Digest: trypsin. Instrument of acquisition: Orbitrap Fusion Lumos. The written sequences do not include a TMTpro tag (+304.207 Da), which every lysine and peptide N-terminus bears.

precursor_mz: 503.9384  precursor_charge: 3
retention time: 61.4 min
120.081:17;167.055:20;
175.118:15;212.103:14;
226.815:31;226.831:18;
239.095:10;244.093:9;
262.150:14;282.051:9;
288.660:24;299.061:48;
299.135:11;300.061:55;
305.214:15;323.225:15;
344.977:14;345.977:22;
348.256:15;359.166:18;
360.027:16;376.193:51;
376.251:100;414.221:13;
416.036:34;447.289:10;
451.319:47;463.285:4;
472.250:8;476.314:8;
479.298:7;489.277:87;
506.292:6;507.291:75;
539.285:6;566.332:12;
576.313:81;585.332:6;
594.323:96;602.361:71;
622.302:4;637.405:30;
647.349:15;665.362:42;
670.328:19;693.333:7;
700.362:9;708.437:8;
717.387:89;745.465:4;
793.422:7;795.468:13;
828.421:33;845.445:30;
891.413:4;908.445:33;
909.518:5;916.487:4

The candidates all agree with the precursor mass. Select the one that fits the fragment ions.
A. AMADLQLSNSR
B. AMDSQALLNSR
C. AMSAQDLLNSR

C
Count the b and y ions that match: 7 for A, 8 for B and 14 for C.

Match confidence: 0.99
Ions assigned:
* 175.118 = y1
* 244.093 = internal QD
* 262.150 = y2
* 305.214 = cleaved tag
* 348.256 = a1
* 359.166 = y3-NH3
* 376.193 = y3
* 376.251 = b1
* 414.221 = y7-H2O++
* 472.250 = y4-NH3
* 479.298 = a2
* 489.277 = y4
* 507.291 = b2
* 566.332 = a3
* 576.313 = b3-H2O
* 585.332 = y5-NH3
* 594.323 = b3
* 602.361 = y5
* 647.349 = b4-H2O
* 665.362 = b4
* 700.362 = y6-NH3
* 717.387 = y6
* 793.422 = b5
* 828.421 = y7-NH3
* 845.445 = y7
* 891.413 = b6-NH3
* 908.445 = b6
* 916.487 = y8